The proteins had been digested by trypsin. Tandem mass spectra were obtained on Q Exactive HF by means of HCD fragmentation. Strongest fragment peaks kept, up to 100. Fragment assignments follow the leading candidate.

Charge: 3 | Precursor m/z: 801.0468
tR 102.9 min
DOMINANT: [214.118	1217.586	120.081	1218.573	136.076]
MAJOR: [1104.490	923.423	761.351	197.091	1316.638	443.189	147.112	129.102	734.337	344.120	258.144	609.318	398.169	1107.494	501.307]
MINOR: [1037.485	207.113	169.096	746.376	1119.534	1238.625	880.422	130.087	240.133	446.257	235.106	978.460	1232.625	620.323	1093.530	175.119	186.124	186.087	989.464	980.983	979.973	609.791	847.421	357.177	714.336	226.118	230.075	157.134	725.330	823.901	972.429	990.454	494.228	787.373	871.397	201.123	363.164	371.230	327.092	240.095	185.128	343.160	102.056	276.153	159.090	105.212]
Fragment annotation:
y(1)+ 147.112
y(2)+ 276.153
y(4)+ 446.257
y(5)+ 609.318
y(6)+ 746.376
y(8)+ 989.464
y(9)+ 1104.490
y(10)+ 1217.586
y(11)+ 1316.638
y(13)++ 787.373
y(16)++ 923.423
y(17)++ 979.973
y(18)++ 1037.485
b(2)+ 214.118
b(4)+ 443.189
y(1)-H2O+ 129.102
y(1)-NH3+ 130.087
y(2)-H2O+ 258.144
y(3)-H2O+ 371.230
y(8)-NH3+ 972.429
y(12)-NH3++ 714.336
y(15)-NH3++ 871.397
b(2)-NH3+ 197.091
a(2)+ 186.124
int NA 186.087
int LS 201.123
int ND 230.075
int NDL 343.160
int NND 344.120
int EQV 357.177
immonium E 102.056
immonium Y 136.076
Proposed peptides:
- VNNDLSNAEQVLDQDHYGLEK, 99%
PTMs: none; Elemental formula: C101H157N29O39; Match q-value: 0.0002; Neutral mass: 2400.119 Da; Stretches of unproven order: V1-N2, S6-A8, E9-Q10, Q14-D15, G18-L19